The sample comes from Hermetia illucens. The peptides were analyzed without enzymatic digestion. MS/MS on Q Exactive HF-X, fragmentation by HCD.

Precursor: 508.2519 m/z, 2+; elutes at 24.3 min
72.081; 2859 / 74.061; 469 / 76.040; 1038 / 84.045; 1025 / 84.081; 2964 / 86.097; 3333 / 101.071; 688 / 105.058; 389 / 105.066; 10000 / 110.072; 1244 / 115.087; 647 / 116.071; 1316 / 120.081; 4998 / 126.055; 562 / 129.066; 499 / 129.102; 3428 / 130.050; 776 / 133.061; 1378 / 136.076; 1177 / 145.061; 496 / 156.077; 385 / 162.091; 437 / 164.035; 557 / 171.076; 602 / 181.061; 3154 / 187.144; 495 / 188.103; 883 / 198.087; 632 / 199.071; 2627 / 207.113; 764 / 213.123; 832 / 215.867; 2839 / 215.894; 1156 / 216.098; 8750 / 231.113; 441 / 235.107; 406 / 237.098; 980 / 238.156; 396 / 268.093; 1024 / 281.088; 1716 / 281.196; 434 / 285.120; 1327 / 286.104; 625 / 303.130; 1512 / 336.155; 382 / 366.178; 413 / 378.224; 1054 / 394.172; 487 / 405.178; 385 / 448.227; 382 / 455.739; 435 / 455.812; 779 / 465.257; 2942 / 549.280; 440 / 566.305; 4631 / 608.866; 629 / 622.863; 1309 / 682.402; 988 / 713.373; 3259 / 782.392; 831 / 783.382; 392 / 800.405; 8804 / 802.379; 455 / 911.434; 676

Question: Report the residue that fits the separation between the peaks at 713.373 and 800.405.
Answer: Observed difference: 87.032. Matching residue: serine (S). Residue mass: 87.032.

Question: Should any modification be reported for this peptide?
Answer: The answer is yes: amidation on the C-terminus.

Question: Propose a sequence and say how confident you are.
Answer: SQSFTSGFR-[Amidated] (confidence 99%)

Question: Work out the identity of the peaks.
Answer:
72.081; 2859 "none" / 74.061; 469 "immonium T" / 76.040; 1038 "none" / 84.045; 1025 "immonium Q-17" / 84.081; 2964 "none" / 86.097; 3333 "none" / 101.071; 688 "immonium Q" / 105.058; 389 "none" / 105.066; 10000 "none" / 110.072; 1244 "none" / 115.087; 647 "none" / 116.071; 1316 "none" / 120.081; 4998 "immonium F" / 126.055; 562 "none" / 129.066; 499 "none" / 129.102; 3428 "none" / 130.050; 776 "none" / 133.061; 1378 "none" / 136.076; 1177 "none" / 145.061; 496 "internal SG" / 156.077; 385 "none" / 162.091; 437 "none" / 164.035; 557 "none" / 171.076; 602 "none" / 181.061; 3154 "none" / 187.144; 495 "none" / 188.103; 883 "a(2)" / 198.087; 632 "b(2)-18" / 199.071; 2627 "b(2)-17" / 207.113; 764 "internal SF-28" / 213.123; 832 "none" / 215.867; 2839 "none" / 215.894; 1156 "none" / 216.098; 8750 "b(2)" / 231.113; 441 "none" / 235.107; 406 "internal SF" / 237.098; 980 "none" / 238.156; 396 "none" / 268.093; 1024 "none" / 281.088; 1716 "none" / 281.196; 434 "none" / 285.120; 1327 "b(3)-18" / 286.104; 625 "b(3)-17" / 303.130; 1512 "b(3)" / 336.155; 382 "internal SFT" / 366.178; 413 "none" / 378.224; 1054 "y(3)" / 394.172; 487 "none" / 405.178; 385 "none" / 448.227; 382 "y(4)-17" / 455.739; 435 "none" / 455.812; 779 "none" / 465.257; 2942 "y(4)" / 549.280; 440 "y(5)-17" / 566.305; 4631 "y(5)" / 608.866; 629 "none" / 622.863; 1309 "none" / 682.402; 988 "none" / 713.373; 3259 "y(6)" / 782.392; 831 "y(7)-18" / 783.382; 392 "y(7)-17" / 800.405; 8804 "y(7)" / 802.379; 455 "none" / 911.434; 676 "y(8)-17"